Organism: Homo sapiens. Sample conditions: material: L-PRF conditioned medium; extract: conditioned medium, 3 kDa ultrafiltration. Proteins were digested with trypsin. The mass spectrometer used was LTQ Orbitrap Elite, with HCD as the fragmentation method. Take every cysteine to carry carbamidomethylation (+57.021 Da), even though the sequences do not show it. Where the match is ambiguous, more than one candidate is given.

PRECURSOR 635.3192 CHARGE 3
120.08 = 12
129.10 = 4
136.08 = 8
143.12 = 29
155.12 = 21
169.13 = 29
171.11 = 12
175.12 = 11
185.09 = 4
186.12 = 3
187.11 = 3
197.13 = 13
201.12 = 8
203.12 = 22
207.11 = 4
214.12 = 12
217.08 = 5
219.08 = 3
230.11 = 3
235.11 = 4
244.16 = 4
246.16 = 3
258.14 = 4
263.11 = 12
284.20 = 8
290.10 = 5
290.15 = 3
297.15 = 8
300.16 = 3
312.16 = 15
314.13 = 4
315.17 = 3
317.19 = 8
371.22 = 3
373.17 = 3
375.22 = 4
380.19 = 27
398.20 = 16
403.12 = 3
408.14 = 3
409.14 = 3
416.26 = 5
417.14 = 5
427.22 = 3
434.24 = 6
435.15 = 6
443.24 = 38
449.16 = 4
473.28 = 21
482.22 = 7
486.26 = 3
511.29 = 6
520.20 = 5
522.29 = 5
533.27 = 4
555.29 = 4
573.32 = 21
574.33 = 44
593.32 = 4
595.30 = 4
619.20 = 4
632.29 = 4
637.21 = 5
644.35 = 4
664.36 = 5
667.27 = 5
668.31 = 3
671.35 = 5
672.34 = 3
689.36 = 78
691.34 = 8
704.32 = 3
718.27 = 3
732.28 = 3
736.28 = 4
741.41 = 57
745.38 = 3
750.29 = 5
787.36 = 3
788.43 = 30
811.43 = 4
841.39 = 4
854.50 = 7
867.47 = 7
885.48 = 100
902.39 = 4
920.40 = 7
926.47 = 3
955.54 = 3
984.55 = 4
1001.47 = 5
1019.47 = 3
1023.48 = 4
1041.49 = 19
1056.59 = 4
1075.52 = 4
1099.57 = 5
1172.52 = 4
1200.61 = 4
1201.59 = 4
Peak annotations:
y1+ +R	175.12
y2+ +A	246.16
y3+ +A	317.19
y4+ +V	416.26
y5+ +G	473.28
y6+ +T	574.33
y7+ +D	689.36
y8+ +V	788.43
y9+ +P	885.48
y9++	443.24
y10+ +V	984.55
y11+ +D	1099.57
y12+ +T	1200.61
b2+ +GL	171.11
b3+ +L	284.20
b4+ +S	371.22
b5+ +D	486.26
b7+ +SM	704.32
b9+ +TD	920.40
b10+ +V	1019.47
y3-NH3+	300.16
y7-H2O+	671.35
y9-H2O+	867.47
y9-H2O++	434.24
b8-H2O+	787.36
b9-H2O+	902.39
b10-H2O+	1001.47
a2+	143.12
internal VP-CO	169.13
internal VP	197.13
internal LS	201.12
internal TD	217.08
internal SM	219.08
internal TGV	258.14
internal SDS	290.10
internal DVP	312.16
internal VDTG	373.17
internal DSMT	435.15
First choice: GLLSDSMTDVPVDTGVAAR - 0.99
Chemical formula: C79H134N22O30S
Calculated mass: 1902.9357 Da
Explained intensity: 56%
Bond coverage: 16 of 18
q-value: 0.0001
Residues whose order the peaks leave open: G1-L2, S6-M7